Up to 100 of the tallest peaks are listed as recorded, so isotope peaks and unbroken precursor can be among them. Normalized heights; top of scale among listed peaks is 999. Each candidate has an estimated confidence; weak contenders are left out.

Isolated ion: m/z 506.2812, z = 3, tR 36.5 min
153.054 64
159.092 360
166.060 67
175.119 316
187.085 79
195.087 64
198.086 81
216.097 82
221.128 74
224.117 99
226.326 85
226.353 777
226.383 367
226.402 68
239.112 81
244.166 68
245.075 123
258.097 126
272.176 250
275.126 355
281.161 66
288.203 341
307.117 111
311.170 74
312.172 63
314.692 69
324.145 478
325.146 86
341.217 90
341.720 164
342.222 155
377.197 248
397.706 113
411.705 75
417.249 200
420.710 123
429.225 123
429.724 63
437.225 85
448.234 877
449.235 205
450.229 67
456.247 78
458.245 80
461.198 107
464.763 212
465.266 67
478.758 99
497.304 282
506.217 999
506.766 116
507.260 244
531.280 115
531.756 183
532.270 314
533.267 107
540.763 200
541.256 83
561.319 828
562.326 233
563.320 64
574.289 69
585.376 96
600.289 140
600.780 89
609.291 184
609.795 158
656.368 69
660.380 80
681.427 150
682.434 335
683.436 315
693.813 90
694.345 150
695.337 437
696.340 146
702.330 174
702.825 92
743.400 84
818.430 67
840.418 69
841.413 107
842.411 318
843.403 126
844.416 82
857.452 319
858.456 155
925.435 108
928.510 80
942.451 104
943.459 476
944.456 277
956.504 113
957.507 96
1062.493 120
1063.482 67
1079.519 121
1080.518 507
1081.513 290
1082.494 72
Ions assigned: 175.119 y1; 281.161 y5^2; 377.197 y3; 420.710 b7-NH3^2; 429.225 b7^2; 429.724 b7^2 isotope; 448.234 y4; 449.235 y4 isotope; 478.758 b8^2; 561.319 y5; 562.326 y5 isotope; 656.368 b5; 660.380 y6; 743.400 b6; 840.418 b7-NH3; 844.416 y8-NH3; 857.452 b7; 858.456 b7 isotope; 928.510 a8; 956.504 b8; 957.507 b8 isotope
Possible peptides:
1) KREELSNVLAAMR (very strong)
Mods: none
Elemental formula: C63H113N21O20S
Monoisotopic mass: 1515.8191 Da
Error: +1.7 ppm
Explained intensity: 24%
Bond coverage: 7 of 12
Protein match: Large ribosomal subunit protein eL36 (RPL36, Q9Y3U8)
Location: 86-98
Neutral mass: 1515.822 Da

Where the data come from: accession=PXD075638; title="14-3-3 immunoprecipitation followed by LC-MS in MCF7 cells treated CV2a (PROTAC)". The sample was obtained from Homo sapiens. The study tests whether a molecular glue-based PROTAC (CV2a), linking a 14-3-3/ERα stabilizer to a VHL ligand, stabilizes the 14-3-3/ERα complex in cells. MCF7 cells were treated with vehicle (DMSO) or 10 µM CV2a for 6 or 24 h, and endogenous 14-3-3 was immunoprecipitated and its interactors were profiled by label-free LC-MS/MS. Pan-14-3-3 antibody immunoprecipitation from 1 mg lysate on protein A/G magnetic beads, on-bead trypsin digestion, C18 desalting; nanoLC C18 50 cm, 68 min gradient, Orbitrap Exploris 480, DDA HCD positive mode. Experimental condition: strain: MCF7; material: cells; extract: pan-14-3-3 immunoprecipitation. For digestion, trypsin was used. Acquired on Orbitrap Exploris 480 with HCD.